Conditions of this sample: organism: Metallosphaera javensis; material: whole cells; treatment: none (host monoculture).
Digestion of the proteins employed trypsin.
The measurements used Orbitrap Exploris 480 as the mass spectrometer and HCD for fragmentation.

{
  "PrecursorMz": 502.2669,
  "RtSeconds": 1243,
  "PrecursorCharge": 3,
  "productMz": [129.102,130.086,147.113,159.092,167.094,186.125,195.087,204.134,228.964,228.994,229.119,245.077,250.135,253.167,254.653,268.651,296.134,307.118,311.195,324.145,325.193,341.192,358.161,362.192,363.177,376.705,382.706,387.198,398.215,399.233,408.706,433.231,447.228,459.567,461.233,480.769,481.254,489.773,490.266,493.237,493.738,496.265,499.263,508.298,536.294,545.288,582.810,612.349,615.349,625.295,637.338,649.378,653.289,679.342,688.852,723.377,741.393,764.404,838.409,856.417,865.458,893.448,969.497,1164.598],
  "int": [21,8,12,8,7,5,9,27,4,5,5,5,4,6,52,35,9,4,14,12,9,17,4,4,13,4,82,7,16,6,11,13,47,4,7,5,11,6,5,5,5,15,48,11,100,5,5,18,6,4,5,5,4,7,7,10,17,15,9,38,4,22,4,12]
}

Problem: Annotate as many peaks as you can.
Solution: 129.102 [y_1-H2O] | 130.086 [y_1-NH3] | 147.113 [y_1] | 167.094 [int. GH-CO] | 186.125 [y_2-H2O] | 195.087 [int. GH] | 204.134 [y_2] | 229.119 [int. LD] | 245.077 [int. DE] | 250.135 [y_5²⁺] | 253.167 [b_2-NH3] | 268.651 [b_4²⁺] | 296.134 [int. TGH] | 325.193 [b_5²⁺] | 341.192 [y_3] | 358.161 [int. LDE] | 362.192 [y_7-H2O²⁺] | 382.706 [b_6²⁺] | 398.215 [y_4] | 399.233 [b_3] | 447.228 [b_7²⁺] | 481.254 [y_5-H2O] | 496.265 [p-H2O³⁺] | 499.263 [y_5] | 508.298 [a_4] | 536.294 [b_4] | 545.288 [b_9-H2O²⁺] | 582.810 [b_10²⁺] | 612.349 [y_6] | 649.378 [b_5] | 723.377 [y_7-H2O] | 741.393 [y_7] | 764.404 [b_6] | 838.409 [y_8-H2O] | 856.417 [y_8] | 865.458 [a_7] | 893.448 [b_7] | 969.497 [y_9] | 1164.598 [b_10]

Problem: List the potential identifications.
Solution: IREHLDEITGHGK
Certainty: high, 99%

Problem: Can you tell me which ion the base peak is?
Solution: m/z 536.294 is assigned as b_4, that is, the first 4 residues (IREH), charge 1+.

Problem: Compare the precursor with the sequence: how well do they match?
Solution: -0.3 ppm, based on a calculated m/z of 502.2671.